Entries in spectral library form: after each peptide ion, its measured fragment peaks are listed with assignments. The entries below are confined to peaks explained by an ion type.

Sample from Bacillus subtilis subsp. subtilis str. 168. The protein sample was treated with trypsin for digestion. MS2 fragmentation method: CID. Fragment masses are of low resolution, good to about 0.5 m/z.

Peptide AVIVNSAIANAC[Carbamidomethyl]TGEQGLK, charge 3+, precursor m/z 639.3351
482.3 23 (y9++)
539.4 42 (y10++)
574.6 78 (y11++ or y5)
614.4 22 (y6-NH3)
732.4 45 (y7)
767.5 26 (y15++)
768.5 37 (b8)
829.0 29 (b17++)
873.4 100 (y17++)
892.6 50 (y8)
Chance of being right: 99%

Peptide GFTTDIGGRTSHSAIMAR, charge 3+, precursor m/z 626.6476
407.3 14 (b4)
490.3 11 (y4)
558.9 68 (y16+++)
561.4 16 (y5)
565.5 9 (y10++)
593.7 11 (y11++)
648.4 23 (y6)
659.6 15 (b13++)
679.1 100 (y13++)
736.6 56 (y14++)
787.2 80 (y15++)
837.8 81 (y16++)
Chance of being right: 99%

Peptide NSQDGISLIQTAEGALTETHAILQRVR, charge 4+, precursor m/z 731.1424
615.4 6 (b6)
754.5 4 (y13++)
783.2 26 (y14++)
800.4 21 (b16++)
826.7 10 (y23+++)
847.7 31 (y15++)
865.0 20 (y24+++)
883.2 23 (y16++)
906.1 100 (b18-H2O++)
907.7 18 (y25+++)
933.5 18 (y17++)
997.7 22 (y18++)
1054.3 9 (y19++)
Chance of being right: 99%

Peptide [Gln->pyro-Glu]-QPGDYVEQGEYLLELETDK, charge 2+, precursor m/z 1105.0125
381.2 13 (b4)
516.3 18 (a5)
544.1 52 (b5)
605.5 12 (y5)
643.3 59 (b6)
716.5 11 (y6-H2O)
734.4 39 (y6)
772.4 9 (b7)
847.5 26 (y7)
883.5 10 (b8-NH3)
957.6 17 (b9)
960.5 30 (y8)
1001.0 10 (y17++)
1086.5 38 (b10)
1087.5 24 (b10 M+1)
1123.8 32 (y9)
1235.6 9 (y10-NH3)
1249.6 28 (b11)
1309.8 71 (y11)
1362.5 40 (b12)
1437.8 54 (y12)
1476.0 31 (b13)
1567.0 100 (y13)
1604.9 14 (b14)
1666.0 15 (y14)
1717.8 16 (b15)
1846.9 13 (b16)
Chance of being right: 99%

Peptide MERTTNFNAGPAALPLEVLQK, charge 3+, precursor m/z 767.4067
487.3 3 (y4)
590.0 28 (y11++)
618.5 14 (y12++)
681.5 29 (b13++)
715.3 4 (b6-H2O)
738.0 46 (b14++)
826.5 100 (y7)
827.6 27 (y7 M+1)
939.6 28 (y8)
940.7 9 (y8 M+1)
994.5 5 (b8)
1010.7 15 (y9)
1011.6 5 (y9 M+1)
1065.5 12 (b9)
1122.5 17 (b10)
1123.6 6 (b10 M+1)
1178.7 9 (y11)
Chance of being right: 99%